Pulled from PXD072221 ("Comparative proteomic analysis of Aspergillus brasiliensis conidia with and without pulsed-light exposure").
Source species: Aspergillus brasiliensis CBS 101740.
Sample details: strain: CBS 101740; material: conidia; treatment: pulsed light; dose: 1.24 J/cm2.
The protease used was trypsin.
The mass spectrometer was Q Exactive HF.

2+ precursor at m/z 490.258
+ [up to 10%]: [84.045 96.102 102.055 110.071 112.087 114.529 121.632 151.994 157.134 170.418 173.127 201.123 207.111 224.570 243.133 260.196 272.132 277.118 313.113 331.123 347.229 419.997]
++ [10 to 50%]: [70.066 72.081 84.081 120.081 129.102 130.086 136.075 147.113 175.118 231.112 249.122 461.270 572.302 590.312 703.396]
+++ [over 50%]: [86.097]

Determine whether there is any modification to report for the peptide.
No, nothing to report.

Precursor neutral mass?
978.501 Da, where the mass equals 2 times (m/z − 1.00728).

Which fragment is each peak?
- imm E-H2O, 84.045
- imm K-NH3, 84.081
- imm L/I, 86.097
- a1, 102.055
- imm F, 120.081
- y1-H2O, 129.102
- y1-NH3, 130.086
- y1, 147.113
- int SL-CO, 173.127
- int SL, 201.123
- int IE, 243.133
- a2, 249.122
- y2, 260.196
- b2, 277.118
- int ENS-H2O, 313.113
- int ENS, 331.123
- y3, 347.229
- y4, 461.270
- y5-H2O, 572.302
- y5, 590.312
- y6, 703.396

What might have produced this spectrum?
- EFIENSLK (near certain)

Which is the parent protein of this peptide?
Argininosuccinate synthase (ASPBRDRAFT_46323, A0A1L9UBH9), residues 332 to 339.